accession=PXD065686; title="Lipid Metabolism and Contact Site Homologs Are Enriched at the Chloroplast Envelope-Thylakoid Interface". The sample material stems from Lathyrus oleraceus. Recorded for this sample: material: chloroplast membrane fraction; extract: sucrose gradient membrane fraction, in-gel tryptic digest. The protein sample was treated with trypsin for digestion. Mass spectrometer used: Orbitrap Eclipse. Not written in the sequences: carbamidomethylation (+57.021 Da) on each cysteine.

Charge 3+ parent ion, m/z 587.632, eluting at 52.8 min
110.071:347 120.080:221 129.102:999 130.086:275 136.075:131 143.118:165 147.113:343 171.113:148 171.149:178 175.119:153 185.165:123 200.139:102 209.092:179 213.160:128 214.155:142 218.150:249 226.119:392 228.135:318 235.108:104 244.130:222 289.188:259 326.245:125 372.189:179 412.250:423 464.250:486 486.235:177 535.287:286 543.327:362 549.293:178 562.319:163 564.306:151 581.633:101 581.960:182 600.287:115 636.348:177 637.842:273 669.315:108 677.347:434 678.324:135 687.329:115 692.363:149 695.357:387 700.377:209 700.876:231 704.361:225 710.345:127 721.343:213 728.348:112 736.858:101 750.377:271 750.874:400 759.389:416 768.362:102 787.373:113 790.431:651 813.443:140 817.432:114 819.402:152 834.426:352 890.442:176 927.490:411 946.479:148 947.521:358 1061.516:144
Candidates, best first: {"DKQDFSIHLDSSVAAK": "almost certain"}
Formula: C76H121N21O27; Monoisotopic mass: 1759.8741 Da; Intensity explained: 62%; Bonds covered: 13 of 15; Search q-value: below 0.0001; Precursor neutral mass: 1759.874 Da; Residues whose order the peaks leave open: S6-I7
Peaks accounted for: {"y1-18": 129.102, "y8": 790.431, "y9^2": 464.250, "y7": 677.347, "y14^2": 759.389, "y9": 927.490, "y14-17^2": 750.874, "b2-18": 226.119, "y13^2": 695.357, "immonium H": 110.071, "y1": 147.113, "y1-17": 130.086, "y12^2": 637.842, "y14-18^2": 750.377, "y3": 289.188, "y2": 218.150, "b2": 244.130, "immonium F": 120.080, "prec-17^3": 581.960, "b3": 372.189, "y15^3": 549.293, "b8^2": 486.235, "internal VA-28": 143.118, "y6": 562.319, "y11^2": 564.306, "internal VA": 171.113, "b12-18^2": 678.324, "b12^2": 687.329, "b10^2": 600.287, "b13-17^2": 728.348, "b4-18^2": 235.108, "y2-18": 200.139, "b13^2": 736.858, "prec-18^3": 581.633}